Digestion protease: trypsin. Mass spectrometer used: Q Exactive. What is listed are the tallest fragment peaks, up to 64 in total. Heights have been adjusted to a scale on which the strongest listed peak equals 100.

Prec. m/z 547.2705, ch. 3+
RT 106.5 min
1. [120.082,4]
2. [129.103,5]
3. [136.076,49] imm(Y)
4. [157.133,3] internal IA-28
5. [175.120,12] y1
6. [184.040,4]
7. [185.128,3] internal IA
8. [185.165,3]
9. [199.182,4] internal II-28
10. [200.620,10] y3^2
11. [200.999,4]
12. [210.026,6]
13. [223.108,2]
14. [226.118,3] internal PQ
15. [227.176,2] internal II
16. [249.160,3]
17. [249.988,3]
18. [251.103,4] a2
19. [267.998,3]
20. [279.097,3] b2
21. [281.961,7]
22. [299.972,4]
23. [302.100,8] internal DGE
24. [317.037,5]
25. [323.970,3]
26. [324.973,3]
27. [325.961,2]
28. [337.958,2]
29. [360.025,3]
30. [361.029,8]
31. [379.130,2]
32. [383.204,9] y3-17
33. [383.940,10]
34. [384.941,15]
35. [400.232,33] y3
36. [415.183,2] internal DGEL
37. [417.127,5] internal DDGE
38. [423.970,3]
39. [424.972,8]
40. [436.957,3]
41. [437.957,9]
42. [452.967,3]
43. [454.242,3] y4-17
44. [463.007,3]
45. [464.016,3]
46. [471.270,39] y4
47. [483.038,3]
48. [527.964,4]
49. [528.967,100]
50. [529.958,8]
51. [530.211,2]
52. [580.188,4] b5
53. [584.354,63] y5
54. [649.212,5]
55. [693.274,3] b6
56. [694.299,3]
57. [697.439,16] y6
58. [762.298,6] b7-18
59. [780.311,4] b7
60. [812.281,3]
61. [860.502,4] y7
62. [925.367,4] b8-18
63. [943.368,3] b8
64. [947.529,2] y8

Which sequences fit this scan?
YDDGELSYIIAPQR
Chance of being right: 99%
Next best: none